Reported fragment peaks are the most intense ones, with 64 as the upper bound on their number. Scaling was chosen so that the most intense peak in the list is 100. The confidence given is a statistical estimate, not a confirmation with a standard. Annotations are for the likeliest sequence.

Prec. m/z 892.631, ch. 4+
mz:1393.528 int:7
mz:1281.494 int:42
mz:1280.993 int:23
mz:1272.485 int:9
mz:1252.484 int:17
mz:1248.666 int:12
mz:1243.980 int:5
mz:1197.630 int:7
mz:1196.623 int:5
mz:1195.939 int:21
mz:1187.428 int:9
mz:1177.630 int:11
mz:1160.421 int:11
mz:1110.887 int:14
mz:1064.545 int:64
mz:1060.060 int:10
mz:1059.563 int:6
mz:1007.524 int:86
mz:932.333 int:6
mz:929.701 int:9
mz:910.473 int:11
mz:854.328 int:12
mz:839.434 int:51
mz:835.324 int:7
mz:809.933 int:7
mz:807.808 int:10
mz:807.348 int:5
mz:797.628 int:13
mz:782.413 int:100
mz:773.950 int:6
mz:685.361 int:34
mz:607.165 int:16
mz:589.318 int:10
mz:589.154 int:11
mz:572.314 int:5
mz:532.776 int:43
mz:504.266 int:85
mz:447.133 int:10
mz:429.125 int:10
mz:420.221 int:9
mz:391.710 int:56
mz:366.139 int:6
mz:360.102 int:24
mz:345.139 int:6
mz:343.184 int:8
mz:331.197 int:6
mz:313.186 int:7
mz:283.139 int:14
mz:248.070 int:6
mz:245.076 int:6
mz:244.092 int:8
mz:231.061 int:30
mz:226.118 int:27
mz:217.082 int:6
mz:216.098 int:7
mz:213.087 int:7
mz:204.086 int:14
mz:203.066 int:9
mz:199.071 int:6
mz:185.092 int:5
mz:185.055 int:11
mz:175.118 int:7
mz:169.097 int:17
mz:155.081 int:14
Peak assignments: y1 = 175.12 | y6 = 572.31 | y7 = 685.36 | y7 2+ = 343.18 | y8 = 782.41 | y8 2+ = 391.71 | y9 = 839.43 | y9 2+ = 420.22 | y10 = 910.47 | y11 = 1007.52 | y11 2+ = 504.27 | y12 = 1064.55 | y12 2+ = 532.78 | y13 = 1177.63 | y13 2+ = 589.32 | y14 = 1248.67 | b2 = 231.06 | b3 = 360.10 | b4 = 447.13 | b5 = 607.17 | b8 = 932.33 | b19 2+ = 1110.89 | b20 2+ = 1160.42 | b21 2+ = 1195.94 | b22 2+ = 1252.48 | b23 2+ = 1280.99 | b4-H2O = 429.13 | b5-H2O = 589.15 | b21-NH3 2+ = 1187.43 | b22-NH3 2+ = 1243.98 | b23-NH3 2+ = 1272.49 | a2 = 203.07 | internal GP = 155.08 | internal PA = 169.10 | internal PD-CO = 185.09 | internal ES-H2O = 199.07 | internal PD = 213.09 | internal TN = 216.10 | internal ES = 217.08 | internal GPA = 226.12 | internal NE = 244.09 | internal DE = 245.08 | internal SC[+57.0215] = 248.07 | internal GPAG = 283.14 | internal ETN = 345.14 | b23 2+ M+1 = 1281.49
Plausible peptides:
1. DDESC[+57.0215]PDLPHSC[+57.0215]SC[+57.0215]SETNEVALGPAGPP[+15.9949]GGP[+15.9949]GLR (confidence 40%)
Measured neutral mass: 3566.495 Da

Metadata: The protease used was trypsin. Fragmentation was done with HCD.